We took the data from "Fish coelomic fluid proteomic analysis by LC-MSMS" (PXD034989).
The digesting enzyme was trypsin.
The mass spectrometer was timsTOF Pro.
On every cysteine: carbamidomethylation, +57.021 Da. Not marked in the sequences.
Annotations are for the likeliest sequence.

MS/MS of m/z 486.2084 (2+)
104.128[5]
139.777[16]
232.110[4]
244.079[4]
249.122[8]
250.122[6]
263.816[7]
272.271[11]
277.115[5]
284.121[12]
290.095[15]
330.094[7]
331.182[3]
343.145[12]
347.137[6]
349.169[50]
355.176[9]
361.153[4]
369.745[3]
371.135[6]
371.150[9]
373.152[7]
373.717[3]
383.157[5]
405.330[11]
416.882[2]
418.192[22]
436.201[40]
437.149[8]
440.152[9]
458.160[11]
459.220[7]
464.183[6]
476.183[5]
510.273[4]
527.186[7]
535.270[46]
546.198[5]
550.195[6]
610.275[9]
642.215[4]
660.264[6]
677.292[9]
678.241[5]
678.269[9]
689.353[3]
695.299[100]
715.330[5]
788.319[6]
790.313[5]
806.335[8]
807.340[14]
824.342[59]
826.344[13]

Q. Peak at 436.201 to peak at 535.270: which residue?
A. The two peaks differ by 99.069; this matches valine (V), residue mass 99.068.

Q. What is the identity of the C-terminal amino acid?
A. That is lysine (K).

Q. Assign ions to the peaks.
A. 249.122 is a2, 277.115 is b2, 290.095 is int. SSD, 347.137 is int. CVS, 349.169 is y3, 418.192 is y4-H2O, 436.201 is y4, 437.149 is b3, 535.270 is y5, 677.292 is y6-H2O, 678.269 is y6-NH3, 695.299 is y6, 806.335 is y7-H2O, 824.342 is y7

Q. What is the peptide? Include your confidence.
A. FECVSSDK
Probability: 99%

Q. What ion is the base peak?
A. Ion: y6. m/z: 695.299. Corresponds to the last 6 residues (CVSSDK), charge 1+.

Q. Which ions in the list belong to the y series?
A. y3, y4, y5, y6 and y7.

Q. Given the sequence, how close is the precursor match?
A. The error is -4.5 ppm, given a calculated m/z of 486.2106.